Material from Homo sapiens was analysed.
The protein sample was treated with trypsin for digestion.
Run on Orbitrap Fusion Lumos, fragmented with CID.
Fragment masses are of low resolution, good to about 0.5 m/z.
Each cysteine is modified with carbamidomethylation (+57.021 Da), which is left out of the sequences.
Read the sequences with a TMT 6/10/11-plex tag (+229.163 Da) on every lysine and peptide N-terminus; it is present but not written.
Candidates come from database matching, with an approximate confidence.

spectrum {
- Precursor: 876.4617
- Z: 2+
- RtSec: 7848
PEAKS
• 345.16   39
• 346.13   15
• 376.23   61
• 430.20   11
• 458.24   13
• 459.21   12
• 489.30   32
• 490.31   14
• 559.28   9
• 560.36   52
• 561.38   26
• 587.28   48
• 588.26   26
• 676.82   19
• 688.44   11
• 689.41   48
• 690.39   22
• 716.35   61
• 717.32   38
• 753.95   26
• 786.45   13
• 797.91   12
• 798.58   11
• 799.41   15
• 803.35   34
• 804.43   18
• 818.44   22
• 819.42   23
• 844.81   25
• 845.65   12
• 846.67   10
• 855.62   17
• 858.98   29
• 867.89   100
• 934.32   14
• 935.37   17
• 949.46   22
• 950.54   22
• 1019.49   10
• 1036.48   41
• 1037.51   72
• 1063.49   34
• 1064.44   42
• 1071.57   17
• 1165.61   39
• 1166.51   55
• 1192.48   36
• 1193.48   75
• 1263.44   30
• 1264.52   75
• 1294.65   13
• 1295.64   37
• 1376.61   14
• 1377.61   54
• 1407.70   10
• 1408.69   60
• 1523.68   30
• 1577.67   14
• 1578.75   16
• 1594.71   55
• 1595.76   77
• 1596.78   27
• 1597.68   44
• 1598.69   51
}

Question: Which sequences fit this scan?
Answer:
  DLEESMEEALK | 0.99

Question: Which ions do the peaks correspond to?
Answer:
| m/z | ion |
|---|---|
| 345.16 | b1+ |
| 376.23 | y1+ |
| 430.20 | a2+ |
| 458.24 | b2+ |
| 489.30 | y2+ |
| 559.28 | a3+ |
| 560.36 | y3+ |
| 561.38 | y3+ M+1 |
| 587.28 | b3+ |
| 688.44 | a4+ |
| 689.41 | y4+ |
| 690.39 | y4+ M+1 |
| 716.35 | b4+ |
| 803.35 | b5+ |
| 804.43 | b5+ M+1 |
| 818.44 | y5+ |
| 867.89 | precursor-H2O++ |
| 934.32 | b6+ |
| 949.46 | y6+ |
| 1019.49 | y7-NH3+ |
| 1036.48 | y7+ |
| 1063.49 | b7+ |
| 1165.61 | y8+ |
| 1192.48 | b8+ |
| 1263.44 | b9+ |
| 1294.65 | y9+ |
| 1376.61 | b10+ |
| 1407.70 | y10+ |

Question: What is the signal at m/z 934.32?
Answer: The ion b6+ gives the peak at m/z 934.32; it corresponds to the first 6 residues (DLEESM), charge 1+.

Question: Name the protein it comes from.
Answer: AT-rich interactive domain-containing protein 4A (ARID4A, P29374), residues 423 to 433.

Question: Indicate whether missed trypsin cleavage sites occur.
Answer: It has none.